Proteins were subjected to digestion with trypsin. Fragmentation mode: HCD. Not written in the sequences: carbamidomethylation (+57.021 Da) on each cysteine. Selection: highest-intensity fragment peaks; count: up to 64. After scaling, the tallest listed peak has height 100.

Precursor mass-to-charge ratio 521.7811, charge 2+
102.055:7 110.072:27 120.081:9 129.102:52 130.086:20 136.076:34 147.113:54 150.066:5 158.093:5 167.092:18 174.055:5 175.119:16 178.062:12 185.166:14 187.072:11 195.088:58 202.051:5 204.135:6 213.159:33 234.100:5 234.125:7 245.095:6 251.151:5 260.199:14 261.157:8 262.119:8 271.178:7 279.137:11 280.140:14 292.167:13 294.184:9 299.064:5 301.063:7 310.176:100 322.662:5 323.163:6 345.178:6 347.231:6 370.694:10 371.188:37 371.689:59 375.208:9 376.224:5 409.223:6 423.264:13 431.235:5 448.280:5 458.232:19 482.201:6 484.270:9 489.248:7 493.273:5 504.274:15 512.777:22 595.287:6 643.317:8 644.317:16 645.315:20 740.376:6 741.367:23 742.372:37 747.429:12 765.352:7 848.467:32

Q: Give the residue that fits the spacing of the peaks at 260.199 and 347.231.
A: They sit 87.032 apart, and that matches serine (S) (residue mass 87.032).

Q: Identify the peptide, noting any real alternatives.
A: {"GHTDAITSLK": "99%"}

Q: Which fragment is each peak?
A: 195.088 is b2, 147.113 is y1, 129.102 is y1-18, 848.467 is y8, 110.072 is Imm-H, 512.777 is p-18^2+, 130.086 is y1-17, 167.092 is a2, 260.199 is y2, 747.429 is y7, 484.270 is y9-18^2+, 765.352 is b8-18, 347.231 is y3, 595.287 is b6, 482.201 is b5, 493.273 is y9^2+, 448.280 is y4

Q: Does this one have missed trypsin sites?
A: No site was missed.

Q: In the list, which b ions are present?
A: b2, b5 and b6.

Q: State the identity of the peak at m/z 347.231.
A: For m/z 347.231, the assignment is y3: the last 3 residues (SLK), charge 1+.

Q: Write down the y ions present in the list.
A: y1, y2, y3, y4, y7, y8 and y9.